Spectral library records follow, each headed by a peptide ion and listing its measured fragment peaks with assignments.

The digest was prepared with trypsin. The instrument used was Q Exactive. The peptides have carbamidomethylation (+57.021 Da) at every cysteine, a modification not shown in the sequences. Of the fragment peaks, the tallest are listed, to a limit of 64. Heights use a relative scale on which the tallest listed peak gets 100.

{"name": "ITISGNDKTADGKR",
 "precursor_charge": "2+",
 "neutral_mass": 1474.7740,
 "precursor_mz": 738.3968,
 "mz": [129.101,142.123,175.119,187.145,197.128,215.140,310.213,330.445,360.236,374.133,443.220,443.279,574.768,575.280,631.340,647.349,681.897,729.890,775.439,849.863,992.258,1061.515,1101.149,1148.568,1362.686,1475.786],
 "h": [13,6,41,55,28,53,7,4,61,5,6,10,6,24,12,27,1,7,30,8,8,15,9,100,39,60],
 "assignment": ["","","y1","a2","b2-H2O","b2","b3-H2O","","y3","SGND internal","","","","","","y6","","","y7","","","","","y11","","prec"]}
Estimated probability: 99%

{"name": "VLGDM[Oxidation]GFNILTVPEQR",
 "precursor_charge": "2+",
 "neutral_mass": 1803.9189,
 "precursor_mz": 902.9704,
 "mz": [101.072,102.055,110.073,115.950,120.082,128.808,129.102,130.066,136.076,147.113,159.092,171.882,175.119,185.165,199.108,201.124,213.087,213.161,215.140,226.118,227.102,241.134,256.166,286.148,303.178,310.138,320.091,352.130,352.171,355.160,369.171,443.116,460.173,472.291,473.272,512.246,529.274,628.339,684.440,729.391,842.474,955.545,972.464,1069.599,1188.641,1189.625,1274.700],
 "h": [3,3,3,3,18,4,16,3,11,6,11,3,26,22,3,5,7,6,4,5,5,3,3,5,36,5,8,5,3,4,4,10,3,5,16,22,100,30,4,39,49,8,5,27,6,5,8],
 "assignment": ["imm Q","imm E","","","imm F","","","","","","","","y1","a2","PE-CO internal","TV internal","","b2","LT internal","","PE internal","","","y2-NH3","y2","","GDM[Oxidation] internal","","","PEQ internal","","","","","","y4-NH3","y4","y5","","y6","y7","","","y9","","",""]}
Estimated probability: 95%

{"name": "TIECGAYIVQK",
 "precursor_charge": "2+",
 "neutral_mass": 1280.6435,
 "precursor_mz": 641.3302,
 "mz": [101.070,102.056,129.066,129.102,130.087,133.043,136.076,143.117,147.076,147.113,169.134,171.113,181.061,187.144,197.128,210.087,215.139,218.060,228.134,238.083,239.150,240.135,243.134,244.075,249.160,257.161,258.144,272.071,275.172,277.155,283.238,289.096,290.078,292.130,329.091,341.218,372.135,374.240,377.220,400.130,405.212,418.139,424.165,452.159,487.324,504.282,535.199,536.188,537.252,553.214,563.193,565.242,581.202,650.387,676.274,694.288,778.448,938.482,1067.520],
 "h": [11,3,8,11,4,3,15,5,1,6,2,1,3,100,1,2,18,1,5,1,3,1,1,2,2,6,11,3,7,2,6,9,2,6,9,1,3,11,1,11,5,3,2,6,5,1,2,1,1,1,3,4,4,4,1,2,7,1,5],
 "assignment": ["imm Q","imm E","GA internal","y1-H2O","y1-NH3","imm C(cam)","imm Y","","","y1","","","","a2","b2-H2O","","b2","CG internal","VQ internal","","","","IE internal","","YI-CO internal","y2-H2O","y2-NH3","EC-H2O internal","y2","YI internal","","CGA internal","EC internal","GAY internal","","IVQ internal","","y3","","","GAYI internal","ECGA internal","","CGAY internal","y4","YIVQ internal","","","","","","","","y5","","","y7","y8","y9"]}
Estimated probability: 99%

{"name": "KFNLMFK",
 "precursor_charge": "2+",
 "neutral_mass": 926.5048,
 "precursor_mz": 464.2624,
 "mz": [101.071,101.108,102.056,107.050,110.072,115.087,119.050,120.082,127.051,129.103,130.087,136.076,140.071,143.082,147.113,153.066,158.092,169.098,170.046,175.119,185.093,187.145,200.140,202.087,203.104,207.098,213.087,215.140,220.097,228.135,231.098,233.165,242.186,247.108,249.124,260.198,261.160,262.120,265.119,275.104,276.169,277.119,285.229,294.182,358.139,373.186,375.203,376.150,378.167,391.195,407.267,459.188,486.270,487.185,504.280,518.298,519.249,536.311,588.246,617.360,637.356,674.385,799.410,943.502],
 "h": [5,4,18,8,4,6,5,75,2,72,53,100,3,4,70,4,4,4,3,14,5,11,4,19,12,6,7,8,5,4,47,15,4,74,6,34,4,15,28,11,11,8,5,9,6,3,7,9,23,4,24,7,3,17,11,7,4,13,3,3,23,33,3,4],
 "assignment": ["","a1","","","","","","imm F","","y1-H2O","y1-NH3","","","","y1","","","","","","","","","","","","","","","","","","","","","","","","","","b2","","","y2","","b3-NH3","FNL internal","","","","","","b4-NH3","","","","","","","","","","y6",""]}
Estimated probability: 98%

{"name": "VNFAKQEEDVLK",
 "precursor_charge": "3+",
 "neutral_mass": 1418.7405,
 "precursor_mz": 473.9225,
 "mz": [101.071,101.108,110.060,110.072,120.082,127.087,129.103,130.087,133.044,136.076,143.118,147.113,169.098,173.129,175.087,175.120,183.113,185.165,186.124,187.108,187.144,191.118,197.093,200.140,203.103,214.119,217.098,220.623,222.123,234.124,241.082,242.187,247.144,259.123,260.198,262.119,303.179,316.129,317.176,333.158,344.147,359.266,374.121,387.203,390.627,440.240,484.167,485.154,502.180,569.305,603.335,626.298,630.268,682.387,701.316,732.381,819.451,842.430,843.413,860.437,945.394,988.535,1059.573,1207.648],
 "h": [4,2,3,41,49,6,100,30,4,6,4,38,17,3,7,6,3,3,6,3,6,5,10,11,7,15,5,2,3,19,4,4,3,4,21,8,6,3,3,6,3,7,2,3,2,6,4,9,3,20,6,3,5,4,4,7,3,7,13,11,2,10,4,4],
 "assignment": ["imm Q","imm K","","","imm F","","y1-H2O","y1-NH3","","","","y1","","","","","","","a2","","","","b2-NH3","","","b2","","","","","","y2-H2O","","","y2","","","","","NFA internal","EDV internal","y3","EED internal","","","","","","QEED internal","","y5","","","","","y6","","y7-H2O","y7-NH3","y7","","y8","y9",""]}
Estimated probability: 99%